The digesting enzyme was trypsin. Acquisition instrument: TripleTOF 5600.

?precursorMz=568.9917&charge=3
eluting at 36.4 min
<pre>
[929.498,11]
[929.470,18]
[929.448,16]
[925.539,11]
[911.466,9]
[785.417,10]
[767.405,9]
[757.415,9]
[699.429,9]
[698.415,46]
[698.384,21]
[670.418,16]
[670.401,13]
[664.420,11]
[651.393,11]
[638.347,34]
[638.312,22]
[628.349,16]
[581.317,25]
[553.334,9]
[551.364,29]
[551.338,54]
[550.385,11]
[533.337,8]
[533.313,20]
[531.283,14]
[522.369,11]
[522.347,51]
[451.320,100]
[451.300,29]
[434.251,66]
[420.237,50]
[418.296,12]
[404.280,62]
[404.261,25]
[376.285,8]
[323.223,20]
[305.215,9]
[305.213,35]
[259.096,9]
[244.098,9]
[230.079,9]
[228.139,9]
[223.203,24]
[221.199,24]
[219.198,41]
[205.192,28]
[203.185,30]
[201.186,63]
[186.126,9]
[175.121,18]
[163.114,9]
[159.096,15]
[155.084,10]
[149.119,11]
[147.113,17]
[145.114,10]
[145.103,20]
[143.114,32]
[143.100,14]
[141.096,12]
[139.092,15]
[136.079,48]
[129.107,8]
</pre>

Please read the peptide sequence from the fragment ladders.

Precursor at m/z 568.9917 and 3+, hence neutral mass 1703.953 Da.

y series, C-terminal residue first, counted from water plus a proton (19.018):
y1 451.320: +432.302 = K(+304.21)
y2 522.347: +71.027 = A
y3 651.393: +129.046 = E
Interval from the last y ion to the full peptide (MH+): 1053.57 = a gap that this step does not resolve

From a start of one proton (1.007), the b ions read from the N-terminal end:
b1 404.280: +403.273 = V with the terminal +304.21
b2 551.338: +147.058 = F
b3 698.415: +147.077 = F
b5 925.539: +227.124 = a gap that may be A + R, or L/I + N, or Q + V (this step gives no order)

Between the cleavages of b 925.539 and y 651.393, by the precursor mass: 129.04 = E

The steps fix (+304.21)-VFF<227.124>EEAK(+304.21), where a mass stands for residues that they leave open.

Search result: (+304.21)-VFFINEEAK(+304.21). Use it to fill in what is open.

227.124 Da is IN, whose residues add up to 227.127.
Calculated mass 1703.971 Da; observed 1703.953 Da.

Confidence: confident, 99%
Marked peaks: 451.320 [y1]; 404.280 [b1]; 551.338 [b2]; 522.347 [y2]; 698.415 [b3]; 305.213 [intact tag]; 670.418 [a3]; 651.393 [y3]; 925.539 [b5]; 533.337 [b2-H2O]; 376.285 [a1]